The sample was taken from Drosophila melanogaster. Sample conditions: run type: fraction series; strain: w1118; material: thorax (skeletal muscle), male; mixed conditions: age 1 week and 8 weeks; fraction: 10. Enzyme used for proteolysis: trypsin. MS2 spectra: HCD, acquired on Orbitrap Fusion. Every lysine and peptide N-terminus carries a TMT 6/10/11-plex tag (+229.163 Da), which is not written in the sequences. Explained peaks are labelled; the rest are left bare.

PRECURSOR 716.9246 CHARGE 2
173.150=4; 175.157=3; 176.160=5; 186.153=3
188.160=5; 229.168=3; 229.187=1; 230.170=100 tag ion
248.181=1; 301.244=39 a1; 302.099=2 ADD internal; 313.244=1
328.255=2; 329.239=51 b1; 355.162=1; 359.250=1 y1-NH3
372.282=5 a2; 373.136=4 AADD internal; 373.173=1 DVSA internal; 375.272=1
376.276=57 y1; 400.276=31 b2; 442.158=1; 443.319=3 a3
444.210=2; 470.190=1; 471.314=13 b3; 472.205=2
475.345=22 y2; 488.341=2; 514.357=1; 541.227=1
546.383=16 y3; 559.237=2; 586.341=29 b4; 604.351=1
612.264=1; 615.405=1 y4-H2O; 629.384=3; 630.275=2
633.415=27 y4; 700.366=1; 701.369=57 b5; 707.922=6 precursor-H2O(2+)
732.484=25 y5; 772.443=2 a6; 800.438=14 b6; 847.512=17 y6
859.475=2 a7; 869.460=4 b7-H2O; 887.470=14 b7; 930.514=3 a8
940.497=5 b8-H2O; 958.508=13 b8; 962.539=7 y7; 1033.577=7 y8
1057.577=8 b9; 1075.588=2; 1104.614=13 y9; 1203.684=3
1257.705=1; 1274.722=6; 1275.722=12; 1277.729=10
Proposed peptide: VAADDVSAVK
Conf.: 0.99
Modifications: only the fixed ones
Elemental formula: C57[13C]8H111N13[15N]2O20
Calculated mass: 1431.8339 Da
Precursor mass error: +0.5 ppm
Intensity explained: 87%
Bond coverage: 9 of 9
Protein match: Bacchus (Bacc, Q9VQF7)
Residues: 18-27
Organism: Drosophila melanogaster
Order taken from the database: none